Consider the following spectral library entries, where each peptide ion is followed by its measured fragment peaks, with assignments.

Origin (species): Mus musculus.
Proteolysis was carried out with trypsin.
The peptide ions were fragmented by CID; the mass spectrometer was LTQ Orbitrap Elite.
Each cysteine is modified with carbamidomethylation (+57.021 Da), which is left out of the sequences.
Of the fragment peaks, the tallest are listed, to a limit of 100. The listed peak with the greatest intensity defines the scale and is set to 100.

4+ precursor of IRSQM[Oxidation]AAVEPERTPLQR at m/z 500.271
* 173.129 -> 7
* 173.454 -> 5
* 175.119 -> 2 y(1)
* 201.124 -> 3 int(VE-CO)
* 229.119 -> 2 int(VE)
* 284.665 -> 2
* 308.153 -> 2 b(5)-NH3++
* 311.672 -> 3
* 316.664 -> 13 b(5)++
* 320.184 -> 8
* 332.858 -> 6 y(8)+++
* 338.183 -> 5
* 343.671 -> 3 b(6)-NH3++
* 347.189 -> 3
* 352.183 -> 20 b(6)++
* 355.192 -> 2
* 355.702 -> 5
* 369.870 -> 2
* 370.181 -> 2
* 373.703 -> 6
* 378.697 -> 3 b(7)-H2O++
* 379.188 -> 7 b(7)-NH3++
* 385.736 -> 6 y(6)++
* 387.701 -> 50 b(7)++
* 389.198 -> 2
* 408.893 -> 5 y(10)+++
* 423.234 -> 2
* 423.742 -> 2
* 427.544 -> 2
* 427.875 -> 5
* 428.215 -> 3
* 428.725 -> 3 b(8)-NH3++
* 432.575 -> 2 y(11)+++
* 433.549 -> 6
* 437.236 -> 17 b(8)++
* 442.791 -> 2
* 451.243 -> 2
* 452.222 -> 2
* 452.725 -> 2
* 452.976 -> 6
* 453.225 -> 6
* 455.251 -> 2
* 457.478 -> 2
* 457.726 -> 3
* 469.756 -> 2
* 471.241 -> 2
* 473.709 -> 2
* 473.952 -> 2
* 475.483 -> 2
* 475.735 -> 3
* 475.982 -> 2
* 476.775 -> 4
* 481.273 -> 5
* 484.270 -> 7 prec-CH4SO++++
* 484.523 -> 9 prec-CH4SO++++ 13C
* 484.778 -> 6 prec-CH4SO++++ 13C2
* 485.017 -> 2
* 485.291 -> 6 b(4)
* 486.287 -> 2
* 487.750 -> 3
* 489.778 -> 3 y(8)-H2O++
* 490.276 -> 6 y(8)-NH3++
* 490.989 -> 2
* 491.493 -> 17
* 491.743 -> 27
* 492.252 -> 4
* 493.247 -> 3 b(9)-NH3++
* 493.573 -> 2
* 493.909 -> 3
* 494.252 -> 4
* 505.269 -> 4 y(13)+++
* 513.318 -> 2 y(4)
* 535.271 -> 3
* 537.937 -> 13
* 538.270 -> 16
* 563.306 -> 36 y(9)++
* 576.965 -> 3 y(15)+++
* 577.299 -> 4 y(15)+++ 13C
* 582.942 -> 8
* 585.790 -> 8
* 595.955 -> 4
* 596.286 -> 5
* 600.323 -> 2
* 609.633 -> 9
* 612.840 -> 100 y(10)++
* 619.807 -> 2
* 628.998 -> 3 y(16)+++
* 632.314 -> 3 b(5)
* 640.814 -> 4
* 641.305 -> 12
* 648.359 -> 34 y(11)++
* 649.818 -> 38
* 661.306 -> 3
* 669.940 -> 3
* 683.877 -> 22 y(12)++
* 703.359 -> 5 b(6)
* 757.388 -> 2 y(13)++
* 774.393 -> 9 b(7)
* 822.447 -> 3
* 873.459 -> 3 b(8)
Estimated confidence: secure